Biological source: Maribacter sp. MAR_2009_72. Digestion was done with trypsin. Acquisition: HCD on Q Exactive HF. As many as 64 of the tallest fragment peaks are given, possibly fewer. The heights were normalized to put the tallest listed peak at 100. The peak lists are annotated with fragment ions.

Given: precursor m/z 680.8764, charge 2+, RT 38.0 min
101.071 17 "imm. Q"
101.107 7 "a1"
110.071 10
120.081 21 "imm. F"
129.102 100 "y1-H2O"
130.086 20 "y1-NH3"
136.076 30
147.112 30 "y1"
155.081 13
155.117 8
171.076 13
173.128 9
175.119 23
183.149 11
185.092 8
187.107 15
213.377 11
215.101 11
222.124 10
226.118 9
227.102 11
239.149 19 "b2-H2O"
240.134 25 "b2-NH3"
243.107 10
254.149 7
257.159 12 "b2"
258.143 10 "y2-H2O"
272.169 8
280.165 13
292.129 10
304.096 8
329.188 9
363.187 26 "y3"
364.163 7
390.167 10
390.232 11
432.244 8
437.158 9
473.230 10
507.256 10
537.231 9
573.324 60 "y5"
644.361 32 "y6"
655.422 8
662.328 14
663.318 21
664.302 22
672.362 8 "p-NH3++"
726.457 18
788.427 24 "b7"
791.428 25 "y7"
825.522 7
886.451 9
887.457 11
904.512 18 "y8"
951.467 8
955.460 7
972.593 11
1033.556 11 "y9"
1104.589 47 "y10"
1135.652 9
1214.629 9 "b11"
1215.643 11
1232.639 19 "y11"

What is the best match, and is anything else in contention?
1. KQAELFAPISEK (secure)

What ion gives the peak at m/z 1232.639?
Ion: y11. m/z: 1232.639. Corresponds to the last 11 residues (QAELFAPISEK), charge 1+.

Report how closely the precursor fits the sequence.
From the calculated m/z, 680.8772, an error of -1.2 ppm follows.

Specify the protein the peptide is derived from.
Outer membrane protein (SAMN05192545_2729, A0ABY0URP3, Maribacter dokdonensis), residues 114 to 125; number of other genes with the same peptide: 3.

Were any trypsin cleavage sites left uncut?
Yes: after K1 (1 in all).